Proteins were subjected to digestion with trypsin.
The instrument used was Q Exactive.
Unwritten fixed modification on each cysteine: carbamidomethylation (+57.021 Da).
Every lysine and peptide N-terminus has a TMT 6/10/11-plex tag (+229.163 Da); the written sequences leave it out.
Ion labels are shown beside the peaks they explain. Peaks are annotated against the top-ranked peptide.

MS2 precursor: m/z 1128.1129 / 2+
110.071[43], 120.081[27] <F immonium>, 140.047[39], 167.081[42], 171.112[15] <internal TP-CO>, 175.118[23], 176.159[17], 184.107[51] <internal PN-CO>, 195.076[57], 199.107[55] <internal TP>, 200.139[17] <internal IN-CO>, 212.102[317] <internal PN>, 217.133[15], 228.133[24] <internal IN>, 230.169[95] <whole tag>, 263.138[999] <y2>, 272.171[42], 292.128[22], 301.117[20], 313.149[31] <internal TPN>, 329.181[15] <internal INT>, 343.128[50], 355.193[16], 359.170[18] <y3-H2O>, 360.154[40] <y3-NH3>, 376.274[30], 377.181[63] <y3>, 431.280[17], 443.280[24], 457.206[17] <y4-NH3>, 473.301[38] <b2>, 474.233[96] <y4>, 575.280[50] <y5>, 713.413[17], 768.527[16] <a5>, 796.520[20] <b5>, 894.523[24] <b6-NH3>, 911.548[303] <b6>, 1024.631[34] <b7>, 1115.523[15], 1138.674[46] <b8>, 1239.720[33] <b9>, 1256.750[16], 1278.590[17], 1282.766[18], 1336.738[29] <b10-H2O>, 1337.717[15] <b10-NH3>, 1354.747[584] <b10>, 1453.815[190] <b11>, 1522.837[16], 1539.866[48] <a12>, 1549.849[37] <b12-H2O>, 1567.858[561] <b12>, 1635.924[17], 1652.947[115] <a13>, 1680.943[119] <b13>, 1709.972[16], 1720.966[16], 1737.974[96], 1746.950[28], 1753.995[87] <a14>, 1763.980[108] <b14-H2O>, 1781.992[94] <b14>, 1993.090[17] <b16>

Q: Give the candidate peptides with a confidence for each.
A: {"SRPIIDINTDVNITPNPF": "99%"}

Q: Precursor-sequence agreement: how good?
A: theoretical_mz=1128.1153; error=-2.1 ppm.